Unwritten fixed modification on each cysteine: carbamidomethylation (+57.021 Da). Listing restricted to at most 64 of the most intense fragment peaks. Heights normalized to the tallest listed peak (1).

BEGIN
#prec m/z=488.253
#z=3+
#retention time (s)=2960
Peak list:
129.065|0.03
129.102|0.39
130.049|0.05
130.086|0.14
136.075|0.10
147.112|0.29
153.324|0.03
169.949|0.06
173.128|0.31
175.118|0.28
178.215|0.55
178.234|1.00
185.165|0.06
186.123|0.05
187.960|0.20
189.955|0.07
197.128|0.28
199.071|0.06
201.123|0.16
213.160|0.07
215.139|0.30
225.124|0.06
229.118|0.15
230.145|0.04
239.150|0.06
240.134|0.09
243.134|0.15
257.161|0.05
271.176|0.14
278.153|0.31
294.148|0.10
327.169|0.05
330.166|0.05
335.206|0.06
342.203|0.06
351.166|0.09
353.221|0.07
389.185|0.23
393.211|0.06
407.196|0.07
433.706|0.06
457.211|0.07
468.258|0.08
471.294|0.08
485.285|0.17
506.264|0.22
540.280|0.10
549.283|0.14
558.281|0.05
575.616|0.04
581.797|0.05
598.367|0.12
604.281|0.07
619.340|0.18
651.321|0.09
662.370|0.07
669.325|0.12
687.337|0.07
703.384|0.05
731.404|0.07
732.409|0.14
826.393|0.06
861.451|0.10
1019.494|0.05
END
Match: QKLEESELVEMK (confidence 0.99)
Formula: C62H107N15O23S; Cleavages seen: 5 of 11; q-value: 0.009; Stretches of unproven order: Q1-K2, L3-L8
Peaks accounted for:
m/z 129.102: y1-H2O
m/z 130.086: y1-NH3
m/z 147.112: y1
m/z 239.150: b2-H2O
m/z 240.134: b2-NH3
m/z 257.161: b2
m/z 278.153: y2
m/z 330.166: internal SEL
m/z 342.203: internal ELV
m/z 353.221: b3-NH3
m/z 389.185: y3-H2O
m/z 407.196: y3
m/z 506.264: y4
m/z 826.393: b7-H2O

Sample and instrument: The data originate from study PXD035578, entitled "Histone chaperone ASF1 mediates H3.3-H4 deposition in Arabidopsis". In terms of species, the sample is from Arabidopsis thaliana. Conditions of this sample: strain: Col-0; method: IP-MS, 140 min gradient, Orbitrap. The protease here was trypsin. Fragmented using HCD.